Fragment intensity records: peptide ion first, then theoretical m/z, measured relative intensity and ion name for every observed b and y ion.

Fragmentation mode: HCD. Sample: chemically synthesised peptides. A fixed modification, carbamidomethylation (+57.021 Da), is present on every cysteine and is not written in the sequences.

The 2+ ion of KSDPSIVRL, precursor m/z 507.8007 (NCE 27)
mass_to_charge = 216.134 abundance = 6 annotation = b2
mass_to_charge = 288.203 abundance = 1 annotation = y2
mass_to_charge = 331.161 abundance = 36 annotation = b3
mass_to_charge = 342.724 abundance = 3 annotation = y6^2
mass_to_charge = 387.271 abundance = 2 annotation = y3
mass_to_charge = 442.253 abundance = 3 annotation = b8^2
mass_to_charge = 500.355 abundance = 1 annotation = y4
mass_to_charge = 587.388 abundance = 4 annotation = y5
mass_to_charge = 628.330 abundance = 1 annotation = b6
mass_to_charge = 684.440 abundance = 100 annotation = y6
mass_to_charge = 727.398 abundance = 1 annotation = b7
mass_to_charge = 799.467 abundance = 20 annotation = y7
mass_to_charge = 886.499 abundance = 43 annotation = y8

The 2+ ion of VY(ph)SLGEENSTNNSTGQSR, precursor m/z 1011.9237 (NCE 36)
mass_to_charge = 175.119 abundance = 10 annotation = y1
mass_to_charge = 262.151 abundance = 17 annotation = y2
mass_to_charge = 343.105 abundance = 100 annotation = b2
mass_to_charge = 390.210 abundance = 8 annotation = y3
mass_to_charge = 430.137 abundance = 94 annotation = b3
mass_to_charge = 447.231 abundance = 33 annotation = y4
mass_to_charge = 543.221 abundance = 8 annotation = b4
mass_to_charge = 548.279 abundance = 28 annotation = y5
mass_to_charge = 600.243 abundance = 5 annotation = b5
mass_to_charge = 635.311 abundance = 34 annotation = y6
mass_to_charge = 729.286 abundance = 2 annotation = b6
mass_to_charge = 749.354 abundance = 24 annotation = y7
mass_to_charge = 863.397 abundance = 32 annotation = y8
mass_to_charge = 964.444 abundance = 36 annotation = y9
mass_to_charge = 1051.476 abundance = 50 annotation = y10
mass_to_charge = 1165.519 abundance = 50 annotation = y11
mass_to_charge = 1294.562 abundance = 42 annotation = y12
mass_to_charge = 1423.604 abundance = 17 annotation = y13
mass_to_charge = 1480.626 abundance = 54 annotation = y14
mass_to_charge = 1593.710 abundance = 9 annotation = y15
mass_to_charge = 1680.742 abundance = 7 annotation = y16

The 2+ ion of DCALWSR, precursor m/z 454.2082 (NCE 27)
mass_to_charge = 175.119 abundance = 6 annotation = y1
mass_to_charge = 262.151 abundance = 14 annotation = y2
mass_to_charge = 276.065 abundance = 28 annotation = b2
mass_to_charge = 347.102 abundance = 23 annotation = b3
mass_to_charge = 396.695 abundance = 5 annotation = y6^2
mass_to_charge = 448.230 abundance = 48 annotation = y3
mass_to_charge = 460.186 abundance = 3 annotation = b4
mass_to_charge = 561.314 abundance = 51 annotation = y4
mass_to_charge = 632.352 abundance = 100 annotation = y5

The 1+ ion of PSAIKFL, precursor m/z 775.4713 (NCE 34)
mass_to_charge = 132.102 abundance = 5 annotation = y1
mass_to_charge = 185.092 abundance = 6 annotation = b2
mass_to_charge = 256.129 abundance = 100 annotation = b3
mass_to_charge = 279.170 abundance = 6 annotation = y2
mass_to_charge = 369.213 abundance = 79 annotation = b4
mass_to_charge = 407.265 abundance = 54 annotation = y3
mass_to_charge = 497.308 abundance = 37 annotation = b5
mass_to_charge = 520.349 abundance = 8 annotation = y4
mass_to_charge = 591.386 abundance = 5 annotation = y5
mass_to_charge = 644.377 abundance = 44 annotation = b6
mass_to_charge = 678.419 abundance = 4 annotation = y6

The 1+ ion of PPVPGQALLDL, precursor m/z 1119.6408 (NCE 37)
mass_to_charge = 195.113 abundance = 44 annotation = b2
mass_to_charge = 247.129 abundance = 5 annotation = y2
mass_to_charge = 294.181 abundance = 100 annotation = b3
mass_to_charge = 360.213 abundance = 4 annotation = y3
mass_to_charge = 391.234 abundance = 27 annotation = b4
mass_to_charge = 448.255 abundance = 18 annotation = b5
mass_to_charge = 576.314 abundance = 28 annotation = b6
mass_to_charge = 647.351 abundance = 29 annotation = b7
mass_to_charge = 760.435 abundance = 16 annotation = b8
mass_to_charge = 826.467 abundance = 29 annotation = y8
mass_to_charge = 873.519 abundance = 5 annotation = b9
mass_to_charge = 988.546 abundance = 10 annotation = b10

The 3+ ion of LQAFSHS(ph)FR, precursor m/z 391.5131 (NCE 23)
mass_to_charge = 175.119 abundance = 5 annotation = y1
mass_to_charge = 242.150 abundance = 24 annotation = b2
mass_to_charge = 313.187 abundance = 2 annotation = b3
mass_to_charge = 313.626 abundance = 7 annotation = y4^2
mass_to_charge = 322.187 abundance = 14 annotation = y2
mass_to_charge = 357.142 abundance = 22 annotation = y5^2
mass_to_charge = 430.676 abundance = 20 annotation = y6^2
mass_to_charge = 466.195 abundance = 100 annotation = y7^2
mass_to_charge = 489.186 abundance = 7 annotation = y3
mass_to_charge = 530.224 abundance = 17 annotation = y8^2
mass_to_charge = 626.245 abundance = 4 annotation = y4
mass_to_charge = 713.277 abundance = 16 annotation = y5
mass_to_charge = 860.345 abundance = 5 annotation = y6

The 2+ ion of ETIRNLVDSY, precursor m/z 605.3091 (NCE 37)
mass_to_charge = 182.081 abundance = 100 annotation = y1
mass_to_charge = 231.098 abundance = 4 annotation = b2
mass_to_charge = 269.113 abundance = 49 annotation = y2
mass_to_charge = 500.283 abundance = 12 annotation = b4
mass_to_charge = 614.326 abundance = 29 annotation = b5
mass_to_charge = 727.410 abundance = 53 annotation = b6
mass_to_charge = 826.478 abundance = 37 annotation = b7
mass_to_charge = 866.437 abundance = 6 annotation = y7
mass_to_charge = 941.505 abundance = 92 annotation = b8
mass_to_charge = 979.521 abundance = 6 annotation = y8
mass_to_charge = 1028.537 abundance = 17 annotation = b9

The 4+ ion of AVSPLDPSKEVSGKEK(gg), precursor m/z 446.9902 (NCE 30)
mass_to_charge = 171.113 abundance = 53 annotation = b2
mass_to_charge = 258.145 abundance = 16 annotation = b3
mass_to_charge = 261.156 abundance = 13 annotation = y1
mass_to_charge = 331.677 abundance = 2 annotation = y5^2
mass_to_charge = 381.211 abundance = 2 annotation = y6^2
mass_to_charge = 390.198 abundance = 10 annotation = y2
mass_to_charge = 401.551 abundance = 8 annotation = y10^3
mass_to_charge = 509.780 abundance = 10 annotation = y8^2
mass_to_charge = 509.939 abundance = 34 annotation = y13^3
mass_to_charge = 518.293 abundance = 13 annotation = y3
mass_to_charge = 538.949 abundance = 9 annotation = y14^3
mass_to_charge = 553.296 abundance = 10 annotation = y9^2
mass_to_charge = 575.315 abundance = 21 annotation = y4
mass_to_charge = 601.822 abundance = 100 annotation = y10^2
mass_to_charge = 659.336 abundance = 42 annotation = y11^2
mass_to_charge = 662.347 abundance = 59 annotation = y5
mass_to_charge = 698.378 abundance = 2 annotation = b14^2
mass_to_charge = 715.878 abundance = 33 annotation = y12^2
mass_to_charge = 761.415 abundance = 24 annotation = y6
mass_to_charge = 764.404 abundance = 10 annotation = y13^2
mass_to_charge = 767.393 abundance = 2 annotation = b8
mass_to_charge = 890.458 abundance = 15 annotation = y7
mass_to_charge = 1018.553 abundance = 3 annotation = y8
mass_to_charge = 1105.585 abundance = 2 annotation = y9

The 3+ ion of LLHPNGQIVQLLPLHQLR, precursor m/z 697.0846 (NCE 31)
mass_to_charge = 175.119 abundance = 4 annotation = y1
mass_to_charge = 277.164 abundance = 4 annotation = y4^2
mass_to_charge = 364.234 abundance = 18 annotation = b3
mass_to_charge = 380.709 abundance = 4 annotation = b7^2
mass_to_charge = 382.232 abundance = 17 annotation = y6^2
mass_to_charge = 416.262 abundance = 3 annotation = y3
mass_to_charge = 437.251 abundance = 7 annotation = b8^2
mass_to_charge = 438.774 abundance = 5 annotation = y7^2
mass_to_charge = 486.785 abundance = 9 annotation = b9^2
mass_to_charge = 550.814 abundance = 11 annotation = b10^2
mass_to_charge = 553.320 abundance = 10 annotation = y4
mass_to_charge = 607.356 abundance = 5 annotation = b11^2
mass_to_charge = 666.405 abundance = 4 annotation = y5
mass_to_charge = 760.410 abundance = 15 annotation = b7
mass_to_charge = 763.457 abundance = 100 annotation = y6
mass_to_charge = 863.510 abundance = 11 annotation = y15^2
mass_to_charge = 873.494 abundance = 24 annotation = b8
mass_to_charge = 876.541 abundance = 17 annotation = y7
mass_to_charge = 972.562 abundance = 12 annotation = b9
mass_to_charge = 989.625 abundance = 11 annotation = y8
mass_to_charge = 1100.621 abundance = 16 annotation = b10
mass_to_charge = 1117.684 abundance = 10 annotation = y9
mass_to_charge = 1213.705 abundance = 7 annotation = b11
mass_to_charge = 1216.752 abundance = 4 annotation = y10
mass_to_charge = 1326.789 abundance = 2 annotation = b12

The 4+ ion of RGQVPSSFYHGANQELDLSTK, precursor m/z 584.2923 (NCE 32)
mass_to_charge = 147.113 abundance = 24 annotation = y1
mass_to_charge = 171.598 abundance = 2 annotation = b3^2
mass_to_charge = 214.130 abundance = 3 annotation = b2
mass_to_charge = 248.160 abundance = 17 annotation = y2
mass_to_charge = 269.658 abundance = 5 annotation = b5^2
mass_to_charge = 313.174 abundance = 2 annotation = b6^2
mass_to_charge = 335.193 abundance = 29 annotation = y3
mass_to_charge = 338.697 abundance = 4 annotation = y6^2
mass_to_charge = 342.188 abundance = 76 annotation = b3
mass_to_charge = 441.257 abundance = 100 annotation = b4
mass_to_charge = 448.277 abundance = 35 annotation = y4
mass_to_charge = 467.893 abundance = 5 annotation = b13^3
mass_to_charge = 510.580 abundance = 4 annotation = b14^3
mass_to_charge = 563.304 abundance = 70 annotation = y5
mass_to_charge = 580.286 abundance = 11 annotation = b10^2
mass_to_charge = 588.299 abundance = 3 annotation = y11^2
mass_to_charge = 591.289 abundance = 4 annotation = b16^3
mass_to_charge = 599.620 abundance = 2 annotation = y16^3
mass_to_charge = 608.797 abundance = 14 annotation = b11^2
mass_to_charge = 625.342 abundance = 8 annotation = b6
mass_to_charge = 631.971 abundance = 6 annotation = y17^3
mass_to_charge = 644.315 abundance = 25 annotation = b12^2
mass_to_charge = 656.828 abundance = 8 annotation = y12^2
mass_to_charge = 676.388 abundance = 78 annotation = y6
mass_to_charge = 696.336 abundance = 3 annotation = b19^3
mass_to_charge = 701.337 abundance = 52 annotation = b13^2
mass_to_charge = 712.374 abundance = 8 annotation = b7
mass_to_charge = 738.360 abundance = 3 annotation = y13^2
mass_to_charge = 765.366 abundance = 45 annotation = b14^2
mass_to_charge = 805.430 abundance = 22 annotation = y7
mass_to_charge = 811.894 abundance = 5 annotation = y14^2
mass_to_charge = 829.887 abundance = 31 annotation = b15^2
mass_to_charge = 855.410 abundance = 9 annotation = y15^2
mass_to_charge = 859.442 abundance = 6 annotation = b8
mass_to_charge = 898.926 abundance = 13 annotation = y16^2
mass_to_charge = 947.453 abundance = 11 annotation = y17^2
mass_to_charge = 1022.505 abundance = 10 annotation = b9
mass_to_charge = 1047.532 abundance = 2 annotation = y9
mass_to_charge = 1159.564 abundance = 4 annotation = b10
mass_to_charge = 1175.590 abundance = 10 annotation = y11

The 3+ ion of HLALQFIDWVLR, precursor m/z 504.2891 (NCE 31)
mass_to_charge = 175.119 abundance = 11 annotation = y1
mass_to_charge = 251.150 abundance = 14 annotation = b2
mass_to_charge = 282.169 abundance = 7 annotation = b5^2
mass_to_charge = 288.203 abundance = 10 annotation = y2
mass_to_charge = 322.187 abundance = 11 annotation = b3
mass_to_charge = 387.271 abundance = 16 annotation = y3
mass_to_charge = 435.271 abundance = 20 annotation = b4
mass_to_charge = 563.330 abundance = 44 annotation = b5
mass_to_charge = 573.351 abundance = 44 annotation = y4
mass_to_charge = 688.378 abundance = 100 annotation = y5
mass_to_charge = 710.398 abundance = 49 annotation = b6
mass_to_charge = 801.462 abundance = 20 annotation = y6
mass_to_charge = 938.509 abundance = 5 annotation = b8
mass_to_charge = 948.530 abundance = 13 annotation = y7

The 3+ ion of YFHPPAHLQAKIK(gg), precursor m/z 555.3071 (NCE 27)
mass_to_charge = 261.156 abundance = 3 annotation = y1
mass_to_charge = 311.139 abundance = 2 annotation = b2
mass_to_charge = 407.761 abundance = 3 annotation = y6^2
mass_to_charge = 425.703 abundance = 5 annotation = b7^2
mass_to_charge = 448.198 abundance = 28 annotation = b3
mass_to_charge = 476.290 abundance = 1 annotation = y7^2
mass_to_charge = 482.245 abundance = 2 annotation = b8^2
mass_to_charge = 502.335 abundance = 1 annotation = y3
mass_to_charge = 560.335 abundance = 7 annotation = y9^2
mass_to_charge = 573.372 abundance = 4 annotation = y4
mass_to_charge = 608.862 abundance = 100 annotation = y10^2
mass_to_charge = 645.841 abundance = 1 annotation = b11^2
mass_to_charge = 677.391 abundance = 15 annotation = y11^2
mass_to_charge = 701.430 abundance = 5 annotation = y5
mass_to_charge = 713.341 abundance = 3 annotation = b6
mass_to_charge = 814.515 abundance = 3 annotation = y6
mass_to_charge = 850.399 abundance = 3 annotation = b7
mass_to_charge = 1119.663 abundance = 1 annotation = y9

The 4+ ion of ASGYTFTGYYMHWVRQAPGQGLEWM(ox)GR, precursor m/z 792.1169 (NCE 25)
mass_to_charge = 159.076 abundance = 30 annotation = b2
mass_to_charge = 175.119 abundance = 4 annotation = y1
mass_to_charge = 216.098 abundance = 6 annotation = b3
mass_to_charge = 232.140 abundance = 4 annotation = y2
mass_to_charge = 379.161 abundance = 15 annotation = b4
mass_to_charge = 404.195 abundance = 2 annotation = y6^2
mass_to_charge = 480.209 abundance = 9 annotation = b5
mass_to_charge = 565.255 abundance = 17 annotation = y4
mass_to_charge = 573.772 abundance = 11 annotation = y10^2
mass_to_charge = 627.277 abundance = 4 annotation = b6
mass_to_charge = 641.985 abundance = 4 annotation = y16^3
mass_to_charge = 694.298 abundance = 19 annotation = y5
mass_to_charge = 728.325 abundance = 4 annotation = b7
mass_to_charge = 740.019 abundance = 4 annotation = y18^3
mass_to_charge = 751.370 abundance = 8 annotation = y13^2
mass_to_charge = 794.374 abundance = 4 annotation = y19^3
mass_to_charge = 800.904 abundance = 9 annotation = y14^2
mass_to_charge = 807.382 abundance = 6 annotation = y6
mass_to_charge = 813.381 abundance = 30 annotation = y20^3
mass_to_charge = 847.063 abundance = 55 annotation = y21^3
mass_to_charge = 864.403 abundance = 9 annotation = y7
mass_to_charge = 893.944 abundance = 17 annotation = y15^2
mass_to_charge = 896.086 abundance = 66 annotation = y22^3
mass_to_charge = 929.764 abundance = 100 annotation = b24^3
mass_to_charge = 962.473 abundance = 11 annotation = y16^2
mass_to_charge = 978.776 abundance = 6 annotation = b25^3
mass_to_charge = 984.123 abundance = 11 annotation = y24^3
mass_to_charge = 992.462 abundance = 4 annotation = y8
mass_to_charge = 997.783 abundance = 13 annotation = b26^3
mass_to_charge = 1003.130 abundance = 51 annotation = y25^3
mass_to_charge = 1027.994 abundance = 6 annotation = y17^2
mass_to_charge = 1032.141 abundance = 9 annotation = y26^3
mass_to_charge = 1109.525 abundance = 6 annotation = y18^2
mass_to_charge = 1146.536 abundance = 11 annotation = y10
mass_to_charge = 1180.039 abundance = 4 annotation = b21^2
mass_to_charge = 1191.057 abundance = 2 annotation = y19^2
mass_to_charge = 1219.568 abundance = 6 annotation = y20^2
mass_to_charge = 1270.092 abundance = 6 annotation = y21^2
mass_to_charge = 1343.626 abundance = 2 annotation = y22^2